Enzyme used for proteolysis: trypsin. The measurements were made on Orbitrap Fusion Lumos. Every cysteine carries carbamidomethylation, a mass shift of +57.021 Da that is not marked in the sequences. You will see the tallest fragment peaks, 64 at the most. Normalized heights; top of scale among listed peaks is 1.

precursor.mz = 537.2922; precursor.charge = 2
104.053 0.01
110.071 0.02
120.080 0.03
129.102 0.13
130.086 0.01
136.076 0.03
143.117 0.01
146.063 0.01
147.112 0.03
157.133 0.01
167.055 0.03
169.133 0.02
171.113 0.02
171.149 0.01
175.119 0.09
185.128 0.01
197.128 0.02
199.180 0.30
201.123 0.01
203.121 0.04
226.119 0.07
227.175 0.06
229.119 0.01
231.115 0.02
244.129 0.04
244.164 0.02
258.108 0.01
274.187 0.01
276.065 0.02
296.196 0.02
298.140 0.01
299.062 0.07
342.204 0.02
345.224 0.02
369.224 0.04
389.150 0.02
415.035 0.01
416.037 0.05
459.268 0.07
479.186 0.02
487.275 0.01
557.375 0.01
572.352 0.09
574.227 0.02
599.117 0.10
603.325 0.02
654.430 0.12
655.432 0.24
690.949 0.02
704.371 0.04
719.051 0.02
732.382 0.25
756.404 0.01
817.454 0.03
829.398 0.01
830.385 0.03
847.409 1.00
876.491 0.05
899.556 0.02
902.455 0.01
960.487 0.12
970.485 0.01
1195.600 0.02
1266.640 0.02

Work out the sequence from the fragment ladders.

From precursor m/z 537.2922 and charge 2+, the neutral mass comes to 1072.570 Da.

From a start of water plus a proton (19.018), the y ions read from the C-terminal end:
y1 175.119: +156.101 = R
y2 274.187: +99.068 = V
y3 345.224: +71.037 = A
y4 459.268: +114.044 = N
y5 572.352: +113.084 = L/I
y6 732.382: +160.030 = C(+57.02)
y7 847.409: +115.027 = D
y8 960.487: +113.078 = L/I
Step from the last y ion to MH+: 113.09 = L/I

Starting from a proton (1.007), the b series reads from the N-terminus:
b2 227.175: +226.168 = maybe L/I + L/I
b3 342.204: +115.029 = D

Sequence matched: LIDCLNAVR (theoretical mass 1072.570 Da). The ladders do not distinguish L from I.

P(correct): 99%
Annotation: 143.117 [int. AV-CO], 171.113 [int. AV], 175.119 [y1], 199.180 [a2], 201.123 [int. ID-CO], 227.175 [b2], 229.119 [int. ID], 274.187 [y2], 276.065 [int. DC], 342.204 [b3], 345.224 [y3], 389.150 [int. IDC], 459.268 [y4], 572.352 [y5], 732.382 [y6], 829.398 [y7-H2O], 830.385 [y7-NH3], 847.409 [y7], 960.487 [y8]